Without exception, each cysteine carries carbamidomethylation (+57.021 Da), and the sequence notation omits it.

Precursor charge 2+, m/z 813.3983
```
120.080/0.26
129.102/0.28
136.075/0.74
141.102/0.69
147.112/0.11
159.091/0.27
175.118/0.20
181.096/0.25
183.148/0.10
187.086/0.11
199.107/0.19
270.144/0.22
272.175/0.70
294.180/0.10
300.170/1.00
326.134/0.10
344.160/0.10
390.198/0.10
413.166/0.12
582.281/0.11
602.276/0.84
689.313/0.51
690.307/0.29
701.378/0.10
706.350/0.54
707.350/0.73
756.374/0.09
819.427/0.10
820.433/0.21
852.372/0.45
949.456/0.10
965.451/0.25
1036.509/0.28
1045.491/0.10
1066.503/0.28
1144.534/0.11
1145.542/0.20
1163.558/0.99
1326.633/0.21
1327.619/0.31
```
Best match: IWYPTLYSPDNEK (confidence 99%)
PTMs: none | Elemental formula: C77H108N16O23 | Calculated monoisotopic mass: 1624.7773 Da | Explained intensity: 58% | Cleavages seen: 9 of 12 | From protein: Glutathione S-transferase 3, mitochondrial (MEDL_67844, A0A8S3VN21) | Position in protein: 41-53 | Neutral mass: 1624.782 Da
Peak identities: 129.102: y1-H2O+; 136.075: imm Y; 147.112: y1+; 159.091: imm W; 181.096: int PT-H2O; 199.107: int PT; 272.175: a2+; 300.170: b2+; 390.198: y3+; 582.281: y10++; 602.276: y5+; 689.313: y6+; 852.372: y7+; 965.451: y8+; 1066.503: y9+; 1145.542: y10-H2O+; 1163.558: y10+

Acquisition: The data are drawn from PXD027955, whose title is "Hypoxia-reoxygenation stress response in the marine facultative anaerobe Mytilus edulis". The sample was prepared from Mytilus edulis. Recorded for this sample: material: digestive gland mitochondria; extract: phosphoprotein enrichment; treatment: hypoxia-reoxygenation (10 min anoxia, 15 min reoxygenation). Proteins were subjected to digestion with trypsin. Mass spectrometer used: Q Exactive.